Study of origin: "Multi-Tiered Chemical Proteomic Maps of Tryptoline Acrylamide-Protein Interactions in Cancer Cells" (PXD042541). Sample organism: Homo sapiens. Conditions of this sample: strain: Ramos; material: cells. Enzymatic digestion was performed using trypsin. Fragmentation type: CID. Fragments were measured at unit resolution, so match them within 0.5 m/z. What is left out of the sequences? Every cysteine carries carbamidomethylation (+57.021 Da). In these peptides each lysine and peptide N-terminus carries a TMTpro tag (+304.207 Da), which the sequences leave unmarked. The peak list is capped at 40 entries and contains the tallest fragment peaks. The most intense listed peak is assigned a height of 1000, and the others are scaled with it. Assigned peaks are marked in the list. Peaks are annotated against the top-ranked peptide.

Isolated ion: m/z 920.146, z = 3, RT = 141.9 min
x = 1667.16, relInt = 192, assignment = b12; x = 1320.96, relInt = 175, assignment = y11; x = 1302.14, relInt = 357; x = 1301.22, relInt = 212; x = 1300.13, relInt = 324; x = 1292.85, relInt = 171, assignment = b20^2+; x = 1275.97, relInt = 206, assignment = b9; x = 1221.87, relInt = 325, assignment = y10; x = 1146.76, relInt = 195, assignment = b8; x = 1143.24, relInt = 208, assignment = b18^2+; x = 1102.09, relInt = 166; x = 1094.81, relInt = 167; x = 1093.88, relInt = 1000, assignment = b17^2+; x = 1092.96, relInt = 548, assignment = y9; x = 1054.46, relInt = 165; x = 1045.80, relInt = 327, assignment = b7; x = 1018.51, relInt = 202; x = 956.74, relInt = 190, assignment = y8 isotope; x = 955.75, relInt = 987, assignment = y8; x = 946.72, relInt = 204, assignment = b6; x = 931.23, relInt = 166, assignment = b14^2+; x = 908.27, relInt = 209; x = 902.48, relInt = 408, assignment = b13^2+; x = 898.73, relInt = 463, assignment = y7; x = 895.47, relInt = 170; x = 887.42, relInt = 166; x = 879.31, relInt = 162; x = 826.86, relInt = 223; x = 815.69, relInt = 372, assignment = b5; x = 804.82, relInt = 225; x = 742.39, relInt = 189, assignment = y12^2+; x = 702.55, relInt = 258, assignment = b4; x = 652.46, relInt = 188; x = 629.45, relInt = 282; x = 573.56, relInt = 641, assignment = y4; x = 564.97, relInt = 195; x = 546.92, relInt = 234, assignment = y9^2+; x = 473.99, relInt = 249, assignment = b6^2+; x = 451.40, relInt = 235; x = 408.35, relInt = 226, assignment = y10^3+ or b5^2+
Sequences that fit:
1) GPENIMVTEYVEHGPLDVWLR	very strong, 99%
Modifications: only the fixed ones | Molecular formula: C119[13C]7H193N29[15N]2O36S | Intensity explained: 68% | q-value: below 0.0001 | Protein match: Non-receptor tyrosine-protein kinase TYK2 (TYK2, P29597) | Location: 680-700 | Organism: Homo sapiens | Neutral mass: 2757.416 Da | Order taken from the database: G1-N4, P15-D17, W19-L20